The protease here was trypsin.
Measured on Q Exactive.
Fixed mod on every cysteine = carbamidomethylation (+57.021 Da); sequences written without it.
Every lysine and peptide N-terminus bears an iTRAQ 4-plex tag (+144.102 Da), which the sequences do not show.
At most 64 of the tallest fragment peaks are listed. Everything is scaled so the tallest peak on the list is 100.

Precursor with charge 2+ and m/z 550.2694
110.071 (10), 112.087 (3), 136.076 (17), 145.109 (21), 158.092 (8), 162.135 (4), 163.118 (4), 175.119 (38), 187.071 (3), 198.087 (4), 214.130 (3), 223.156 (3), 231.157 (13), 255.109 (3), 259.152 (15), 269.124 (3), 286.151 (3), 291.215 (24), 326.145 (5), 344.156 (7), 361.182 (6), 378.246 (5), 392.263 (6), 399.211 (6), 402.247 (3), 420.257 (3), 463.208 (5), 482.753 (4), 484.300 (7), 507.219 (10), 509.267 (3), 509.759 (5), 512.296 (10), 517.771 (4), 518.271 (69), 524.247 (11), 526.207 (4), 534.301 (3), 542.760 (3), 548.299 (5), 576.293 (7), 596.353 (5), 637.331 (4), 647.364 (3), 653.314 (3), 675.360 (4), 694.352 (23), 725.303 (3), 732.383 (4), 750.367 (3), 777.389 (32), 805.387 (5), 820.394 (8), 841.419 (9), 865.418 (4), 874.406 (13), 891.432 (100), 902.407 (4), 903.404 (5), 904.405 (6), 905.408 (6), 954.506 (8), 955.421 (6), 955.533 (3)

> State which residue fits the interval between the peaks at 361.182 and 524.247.
That is a gap of 163.065, so it matches tyrosine (Y) (residue mass 163.063).

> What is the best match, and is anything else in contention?
1. NM(ox)GLYGER (secure, 99%)

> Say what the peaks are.
112.087: immonium R-NH3, 136.076: immonium Y, 145.109: cleaved tag, 158.092: y1-NH3, 175.119: y1, 231.157: a1, 259.152: b1, 286.151: y2-H2O, 344.156: y3-NH3, 361.182: y3, 399.211: b3-CH4SO, 463.208: b3, 507.219: y4-NH3, 512.296: b4-CH4SO, 518.271: parent-CH4SO++, 524.247: y4, 548.299: a4, 576.293: b4, 637.331: y5, 675.360: b5-CH4SO, 694.352: y6, 732.383: b6-CH4SO, 777.389: y7-CH4SO

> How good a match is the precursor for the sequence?
The calculated m/z is 550.2698, so the error is -0.7 ppm.